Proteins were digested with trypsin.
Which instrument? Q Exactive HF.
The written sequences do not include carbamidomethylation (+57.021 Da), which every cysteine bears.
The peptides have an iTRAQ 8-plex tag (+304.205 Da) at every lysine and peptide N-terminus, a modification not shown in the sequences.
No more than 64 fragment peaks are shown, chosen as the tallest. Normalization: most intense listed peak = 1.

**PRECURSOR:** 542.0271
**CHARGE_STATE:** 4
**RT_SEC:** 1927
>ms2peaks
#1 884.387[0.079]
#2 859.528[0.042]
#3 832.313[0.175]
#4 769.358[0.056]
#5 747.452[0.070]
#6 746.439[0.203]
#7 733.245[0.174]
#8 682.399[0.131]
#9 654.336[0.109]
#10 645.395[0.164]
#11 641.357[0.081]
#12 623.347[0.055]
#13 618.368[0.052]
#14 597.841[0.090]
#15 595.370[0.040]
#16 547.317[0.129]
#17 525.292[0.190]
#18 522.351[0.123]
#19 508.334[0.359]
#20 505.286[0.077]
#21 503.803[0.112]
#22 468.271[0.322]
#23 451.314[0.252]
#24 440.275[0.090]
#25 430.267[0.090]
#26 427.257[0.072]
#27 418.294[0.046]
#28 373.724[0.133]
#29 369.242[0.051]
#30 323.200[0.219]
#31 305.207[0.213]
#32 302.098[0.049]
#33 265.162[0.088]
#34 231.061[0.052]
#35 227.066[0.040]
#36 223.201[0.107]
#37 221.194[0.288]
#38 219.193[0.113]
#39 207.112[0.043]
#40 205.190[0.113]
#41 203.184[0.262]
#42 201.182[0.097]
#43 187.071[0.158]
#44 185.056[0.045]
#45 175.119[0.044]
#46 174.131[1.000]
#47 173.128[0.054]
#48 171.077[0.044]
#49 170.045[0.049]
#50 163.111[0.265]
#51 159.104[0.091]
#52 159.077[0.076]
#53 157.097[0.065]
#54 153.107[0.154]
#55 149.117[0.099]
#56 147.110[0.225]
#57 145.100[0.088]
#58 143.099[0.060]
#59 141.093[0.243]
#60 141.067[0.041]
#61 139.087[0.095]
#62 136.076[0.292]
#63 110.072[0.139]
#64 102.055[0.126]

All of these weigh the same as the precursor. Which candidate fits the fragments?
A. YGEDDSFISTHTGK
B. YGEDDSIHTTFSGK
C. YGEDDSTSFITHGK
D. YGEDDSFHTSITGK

C
b and y ions matched: 11 for A, 10 for B, 17 for C and 9 for D.

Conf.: 99%
Identified fragments: 102.055 = imm(E); 110.072 = imm(H); 136.076 = imm(Y); 302.098 = int. GED; 323.200 = y3 2+; 373.724 = y4 2+; 430.267 = y5 2+; 440.275 = a1; 451.314 = y1; 468.271 = b1; 503.803 = y6 2+; 508.334 = y2; 525.292 = b2; 547.317 = y7 2+; 597.841 = y8 2+; 641.357 = y9 2+; 645.395 = y3; 654.336 = b3; 746.439 = y4; 769.358 = b4; 859.528 = y5; 884.387 = b5